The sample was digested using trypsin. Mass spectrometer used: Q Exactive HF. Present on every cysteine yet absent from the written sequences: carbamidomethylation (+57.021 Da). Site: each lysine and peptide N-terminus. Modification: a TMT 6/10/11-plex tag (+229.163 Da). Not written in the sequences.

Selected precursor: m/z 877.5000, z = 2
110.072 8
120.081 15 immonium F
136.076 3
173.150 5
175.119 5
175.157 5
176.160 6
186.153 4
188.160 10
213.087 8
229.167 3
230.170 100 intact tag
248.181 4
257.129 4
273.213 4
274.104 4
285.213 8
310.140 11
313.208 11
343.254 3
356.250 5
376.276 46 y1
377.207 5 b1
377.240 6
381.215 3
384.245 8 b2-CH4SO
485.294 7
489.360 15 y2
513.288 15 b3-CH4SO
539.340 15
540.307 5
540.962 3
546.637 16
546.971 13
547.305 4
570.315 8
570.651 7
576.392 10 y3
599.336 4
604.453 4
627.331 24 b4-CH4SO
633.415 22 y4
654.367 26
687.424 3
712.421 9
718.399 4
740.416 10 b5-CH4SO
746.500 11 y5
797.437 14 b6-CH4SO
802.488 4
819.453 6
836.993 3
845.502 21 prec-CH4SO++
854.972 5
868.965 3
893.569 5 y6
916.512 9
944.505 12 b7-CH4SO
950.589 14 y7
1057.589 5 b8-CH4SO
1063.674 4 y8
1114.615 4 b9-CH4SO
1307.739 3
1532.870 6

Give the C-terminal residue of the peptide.
K = lysine.

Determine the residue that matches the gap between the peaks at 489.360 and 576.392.
The gap equals 87.032 and corresponds to serine (S), which has a residue mass of 87.032.

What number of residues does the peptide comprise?
12 residues in total.

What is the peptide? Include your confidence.
M[Oxidation]AENLGFLGSLK
Match confidence: 0.99

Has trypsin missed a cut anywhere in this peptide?
No missed cleavages.